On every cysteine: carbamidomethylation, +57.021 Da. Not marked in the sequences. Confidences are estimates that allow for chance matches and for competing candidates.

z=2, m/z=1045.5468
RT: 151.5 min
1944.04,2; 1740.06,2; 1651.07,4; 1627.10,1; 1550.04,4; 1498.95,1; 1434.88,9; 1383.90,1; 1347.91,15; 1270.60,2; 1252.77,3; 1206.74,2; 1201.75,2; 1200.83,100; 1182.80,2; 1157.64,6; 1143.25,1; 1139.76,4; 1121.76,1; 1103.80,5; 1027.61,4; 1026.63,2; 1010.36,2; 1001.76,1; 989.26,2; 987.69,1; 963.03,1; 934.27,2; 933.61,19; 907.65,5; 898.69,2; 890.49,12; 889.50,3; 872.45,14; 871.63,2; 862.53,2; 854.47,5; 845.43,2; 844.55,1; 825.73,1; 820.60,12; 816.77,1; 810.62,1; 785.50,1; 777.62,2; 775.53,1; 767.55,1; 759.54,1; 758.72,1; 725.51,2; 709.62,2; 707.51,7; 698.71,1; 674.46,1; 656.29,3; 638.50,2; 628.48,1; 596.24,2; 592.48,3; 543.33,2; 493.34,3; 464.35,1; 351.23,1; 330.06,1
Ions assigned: y5 (592.48), y6 (707.51), y7 (820.60), y8 (933.61), y10 (1103.80), y11 (1200.83), y12 (1347.91), y13 (1434.88), y14 (1550.04), y15 (1651.07), y16^2 (907.65), b5 (656.29), b7 (890.49), b10 (1157.64), b15 (1740.06), b6-18 (725.51), b7-18 (872.45), b9-18 (1026.63), b9-17 (1027.61), b10-18 (1139.76), b11-18 (1252.77), a7 (862.53), y11 M+1 (1201.75)
Shortlist:
1) IYYTDSFPGIILDQLGFK 99%
Monoisotopic mass: 2089.0772 Da; Observed mass: 2089.079 Da; Residues whose order the peaks leave open: I1-Y2, G9-I10, Q14-L15, G16-K18

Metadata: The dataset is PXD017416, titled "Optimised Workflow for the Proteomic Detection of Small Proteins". Organism: Bacillus subtilis subsp. subtilis str. 168. Sample conditions: strain: 168 trp+; material: cells; extract: trypsin digest; method: LTQ Orbitrap Elite, CID. Digestion protease: trypsin. Fragmentation type: CID. Fragment tolerance: 0.5 m/z.